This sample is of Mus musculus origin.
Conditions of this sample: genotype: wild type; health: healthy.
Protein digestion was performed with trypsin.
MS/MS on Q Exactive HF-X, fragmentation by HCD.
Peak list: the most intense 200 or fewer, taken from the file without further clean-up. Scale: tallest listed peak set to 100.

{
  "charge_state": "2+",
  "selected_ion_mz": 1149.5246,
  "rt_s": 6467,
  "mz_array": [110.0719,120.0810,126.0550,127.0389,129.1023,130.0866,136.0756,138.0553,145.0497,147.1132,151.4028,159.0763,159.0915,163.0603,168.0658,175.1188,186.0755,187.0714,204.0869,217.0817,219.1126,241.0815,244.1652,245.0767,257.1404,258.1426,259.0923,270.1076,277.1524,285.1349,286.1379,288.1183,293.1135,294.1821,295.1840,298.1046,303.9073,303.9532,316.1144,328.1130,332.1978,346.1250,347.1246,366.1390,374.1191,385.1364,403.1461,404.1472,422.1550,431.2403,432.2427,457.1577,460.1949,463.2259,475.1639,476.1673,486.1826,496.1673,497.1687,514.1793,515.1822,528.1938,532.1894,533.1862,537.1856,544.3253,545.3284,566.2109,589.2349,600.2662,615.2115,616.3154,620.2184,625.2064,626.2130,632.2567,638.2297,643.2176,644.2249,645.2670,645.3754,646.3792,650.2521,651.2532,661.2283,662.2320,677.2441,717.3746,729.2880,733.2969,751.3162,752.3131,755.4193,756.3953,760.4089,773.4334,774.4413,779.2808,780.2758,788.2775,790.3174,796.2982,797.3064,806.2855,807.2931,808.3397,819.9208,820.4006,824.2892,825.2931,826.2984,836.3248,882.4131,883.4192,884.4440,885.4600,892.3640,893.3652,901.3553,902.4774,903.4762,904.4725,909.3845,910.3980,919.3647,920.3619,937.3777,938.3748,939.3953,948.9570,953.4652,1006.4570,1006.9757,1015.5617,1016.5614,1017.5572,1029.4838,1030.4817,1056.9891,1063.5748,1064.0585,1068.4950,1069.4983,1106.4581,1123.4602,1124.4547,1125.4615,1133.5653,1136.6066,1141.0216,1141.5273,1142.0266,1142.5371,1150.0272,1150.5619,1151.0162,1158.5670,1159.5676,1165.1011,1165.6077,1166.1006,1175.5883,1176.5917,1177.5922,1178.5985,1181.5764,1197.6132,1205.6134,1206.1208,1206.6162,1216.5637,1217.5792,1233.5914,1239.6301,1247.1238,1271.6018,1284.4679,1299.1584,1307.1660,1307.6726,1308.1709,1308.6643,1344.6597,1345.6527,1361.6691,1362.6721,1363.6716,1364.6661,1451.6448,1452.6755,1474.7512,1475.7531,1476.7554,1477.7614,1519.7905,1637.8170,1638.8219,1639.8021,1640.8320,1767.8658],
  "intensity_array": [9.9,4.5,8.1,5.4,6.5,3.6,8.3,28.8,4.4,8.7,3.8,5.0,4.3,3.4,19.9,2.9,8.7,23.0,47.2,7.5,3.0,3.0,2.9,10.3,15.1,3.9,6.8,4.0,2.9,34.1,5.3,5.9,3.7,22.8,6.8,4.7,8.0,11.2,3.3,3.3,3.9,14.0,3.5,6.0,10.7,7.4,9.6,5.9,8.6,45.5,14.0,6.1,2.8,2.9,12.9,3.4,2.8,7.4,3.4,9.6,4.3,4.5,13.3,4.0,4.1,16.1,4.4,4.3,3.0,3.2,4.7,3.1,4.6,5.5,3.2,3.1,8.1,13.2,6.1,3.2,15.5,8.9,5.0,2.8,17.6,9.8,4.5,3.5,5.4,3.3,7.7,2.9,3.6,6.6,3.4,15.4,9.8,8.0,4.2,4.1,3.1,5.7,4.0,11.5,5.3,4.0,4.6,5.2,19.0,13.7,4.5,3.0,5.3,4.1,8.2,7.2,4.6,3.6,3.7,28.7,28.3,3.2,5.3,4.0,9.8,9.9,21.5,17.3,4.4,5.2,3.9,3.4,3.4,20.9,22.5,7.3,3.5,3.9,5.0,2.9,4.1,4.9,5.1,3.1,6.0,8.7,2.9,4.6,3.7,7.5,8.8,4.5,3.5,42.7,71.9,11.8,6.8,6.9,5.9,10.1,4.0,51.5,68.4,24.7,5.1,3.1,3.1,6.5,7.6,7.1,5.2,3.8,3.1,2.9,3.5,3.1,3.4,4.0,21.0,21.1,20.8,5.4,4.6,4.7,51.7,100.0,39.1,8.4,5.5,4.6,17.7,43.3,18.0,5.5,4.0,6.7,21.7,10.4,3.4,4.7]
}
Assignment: GETDEEYLWC[Carbamidomethyl]IEQTLHFK
Match probability: 0.99
Modified residues: carbamidomethylation on C10; Calculated monoisotopic mass: 2297.0310 Da; Precursor mass error: +1.6 ppm; Cleavages seen: 16 of 17; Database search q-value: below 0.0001; Precursor neutral mass: 2297.035 Da
Assignments: 1176.5917 y9+ 13C | 1361.6691 y10+ | 1175.5883 y9+ | 431.2403 y3+ | 285.1349 internal HF | 902.4774 y7+ | 903.4762 y7+ 13C | 1177.5922 y9+ 13C2 | 187.0714 b2+ | 294.1821 y2+ | 1016.5614 y8+ 13C | 937.3777 b8+ | 1015.5617 y8+ | 824.2892 b7+ | 1474.7512 y11+ | 661.2283 b6+ | 938.3748 b8+ 13C | 544.3253 y4+ | 645.3754 y5+ | 773.4334 y6+ | 257.1404 internal HF-CO | 432.2427 y3+ 13C | 346.1250 internal ETD | 825.2931 b7+ 13C | 532.1894 b5+ | 643.2176 b6-H2O+ | 806.2855 b7-H2O+ | 374.1191 internal DEE | 245.0767 internal DE | 920.3619 b8-H2O+ 13C | 110.0719 Imm-H | 662.2320 b6+ 13C | 774.4413 y6+ 13C | 919.3647 b8-H2O+ | 514.1793 b5-H2O+ | 403.1461 b4+ | 646.3792 y5+ 13C | 1141.5273 p-NH3++ 13C | 147.1132 y1+ | 422.1550 internal EEY | 136.0756 Imm-Y | 1141.0216 p-NH3++ | 217.0817 internal TD | 385.1364 b4-H2O+ | 1017.5572 y8+ 13C2 | 1159.5676 y9-NH3+ 13C | 1158.5670 y9-NH3+ | 259.0923 internal EE | 295.1840 y2+ 13C | 1637.8170 y12+ | 129.1023 y1-H2O+ | 644.2249 b6-H2O+ 13C | 1123.4602 b9+ | 288.1183 b3+ | 404.1472 internal EEY-H2O | 796.2982 a7+ | 807.2931 b7-H2O+ 13C | 909.3845 a8+ | 286.1379 internal HF 13C | 1178.5985 y9+ 13C3 | 159.0763 a2+ | 1142.0266 p-NH3++ 13C2 | 826.2984 b7+ 13C2 | 120.0810 Imm-F | 545.3284 y4+ 13C | 159.0915 Imm-W | 515.1822 b5-H2O+ 13C | 537.1856 internal DEEY | 270.1076 b3-H2O+ | 797.3064 a7+ 13C | 258.1426 internal HF-CO 13C | 293.1135 internal EY | 130.0866 y1-NH3+ | 755.4193 y6-H2O+ | 1142.5371 p-NH3++ 13C3 | 347.1246 internal ETD 13C | 328.1130 internal ETD-H2O | 904.4725 y7+ 13C2 | 241.0815 internal EE-H2O | 277.1524 y2-NH3+